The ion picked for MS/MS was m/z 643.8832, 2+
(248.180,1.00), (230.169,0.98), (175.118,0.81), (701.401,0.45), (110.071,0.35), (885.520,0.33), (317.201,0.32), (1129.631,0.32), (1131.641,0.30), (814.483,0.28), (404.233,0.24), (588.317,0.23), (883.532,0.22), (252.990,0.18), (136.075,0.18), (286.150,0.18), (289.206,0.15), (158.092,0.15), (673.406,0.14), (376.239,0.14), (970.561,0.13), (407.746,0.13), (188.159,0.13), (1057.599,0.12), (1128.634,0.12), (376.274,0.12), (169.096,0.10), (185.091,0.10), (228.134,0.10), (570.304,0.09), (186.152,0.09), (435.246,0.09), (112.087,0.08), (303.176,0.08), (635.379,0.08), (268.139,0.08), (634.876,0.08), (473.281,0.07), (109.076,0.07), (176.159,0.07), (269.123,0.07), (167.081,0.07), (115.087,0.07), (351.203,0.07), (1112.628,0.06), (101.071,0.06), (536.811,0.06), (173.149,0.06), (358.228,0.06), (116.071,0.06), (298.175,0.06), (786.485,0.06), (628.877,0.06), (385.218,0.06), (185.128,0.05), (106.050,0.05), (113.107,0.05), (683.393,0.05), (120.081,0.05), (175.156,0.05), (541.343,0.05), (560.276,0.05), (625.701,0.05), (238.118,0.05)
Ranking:
- [+229.1629]-SSPSILAVQR	almost certain, 99%
Molecular formula: C53[13C]4H100N15[15N]O17 | Precursor mass error: -3.0 ppm | Bond coverage: 9 of 9 | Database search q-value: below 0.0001 | Protein's organism: Mus musculus | Measured neutral mass: 1285.752 Da
What each peak is: 175.118 y1, 303.176 y2, 473.281 y4, 786.485 y7, 883.532 y8, 970.561 y9, 317.201 b1, 404.233 b2, 588.317 b4, 701.401 b5, 814.483 b6, 885.520 b7, 158.092 y1-NH3, 286.150 y2-NH3, 385.218 y3-NH3, 570.304 b4-H2O, 683.393 b5-H2O, 289.206 a1, 376.239 a2, 673.406 a5, 634.876 precursor-H2O 2+, 167.081 internal-SP-H2O, 185.091 internal-SP, 185.128 internal-LA, 228.134 internal-VQ, 298.175 internal-PSI, 101.071 immonium Q, 112.087 immonium R-NH3, 230.169 intact tag, 635.379 precursor-H2O 2+ 13C

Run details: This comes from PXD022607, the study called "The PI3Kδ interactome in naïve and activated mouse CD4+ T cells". Sample organism: Mus musculus. Sample details: material: CD4+ T cell blasts; extract: streptavidin affinity purification; mixed: p110δ-AviTag vs control pull-down, unstimulated vs TCR-stimulated. Protease: trypsin. Acquired on Q Exactive Plus with HCD.